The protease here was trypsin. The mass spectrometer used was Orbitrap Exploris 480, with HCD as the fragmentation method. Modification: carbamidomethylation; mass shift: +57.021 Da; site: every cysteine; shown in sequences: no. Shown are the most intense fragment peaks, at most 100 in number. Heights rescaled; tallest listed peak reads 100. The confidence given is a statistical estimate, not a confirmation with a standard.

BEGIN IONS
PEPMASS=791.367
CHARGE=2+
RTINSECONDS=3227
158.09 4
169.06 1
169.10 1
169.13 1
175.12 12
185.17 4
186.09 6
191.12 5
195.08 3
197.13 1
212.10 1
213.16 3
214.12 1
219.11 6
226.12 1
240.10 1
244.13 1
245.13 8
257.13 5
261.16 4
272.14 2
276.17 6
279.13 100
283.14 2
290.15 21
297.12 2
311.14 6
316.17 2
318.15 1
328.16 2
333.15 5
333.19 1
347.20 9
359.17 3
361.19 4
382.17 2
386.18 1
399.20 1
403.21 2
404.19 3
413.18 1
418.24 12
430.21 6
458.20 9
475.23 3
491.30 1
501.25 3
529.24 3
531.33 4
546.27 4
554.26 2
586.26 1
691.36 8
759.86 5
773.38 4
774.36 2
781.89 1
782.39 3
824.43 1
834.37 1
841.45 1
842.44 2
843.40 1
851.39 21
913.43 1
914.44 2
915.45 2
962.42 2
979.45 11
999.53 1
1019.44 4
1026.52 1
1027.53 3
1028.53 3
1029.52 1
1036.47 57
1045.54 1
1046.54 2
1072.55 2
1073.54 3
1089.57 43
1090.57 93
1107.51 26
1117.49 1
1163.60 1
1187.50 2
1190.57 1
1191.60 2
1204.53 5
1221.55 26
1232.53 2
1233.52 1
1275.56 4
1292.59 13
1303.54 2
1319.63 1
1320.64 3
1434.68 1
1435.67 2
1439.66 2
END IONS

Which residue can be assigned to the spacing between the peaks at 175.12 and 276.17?
The interval measures 101.05 and matches threonine (T), residue mass 101.05.

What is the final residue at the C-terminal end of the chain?
Arginine (R).

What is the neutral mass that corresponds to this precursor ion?
The neutral mass is 1580.719 Da, from (m/z − 1.00728) × 2.

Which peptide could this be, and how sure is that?
AAFANAGQCCIAATR
Probability correct: 99%

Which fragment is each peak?
1036.47  y9
1107.51  y10
1221.55  y11
851.39  y7
290.15  b3
1292.59  y12
418.24  y4
175.12  y1
979.45  y8
347.20  y3
458.20  b5-17
691.36  y6
186.09  int. AN
219.11  int. AF
276.17  y2
191.12  int. AF-28
257.13  int. ANA
1204.53  y11-17
361.19  b4
546.27  b6
531.33  y5
1019.44  y9-17
158.09  y1-17
1275.56  y12-17
529.24  b6-17
404.19  int. AFAN
475.23  b5
962.42  y8-17
554.26  y10^2
1439.66  y13
272.14  b3-18
333.19  a4
244.13  int. AAT
226.12  int. AAT-18
834.37  y7-17
586.26  b7-17

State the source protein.
Aldehyde dehydrogenase domain-containing protein (A0A8R2M0F4), residues 281 to 295.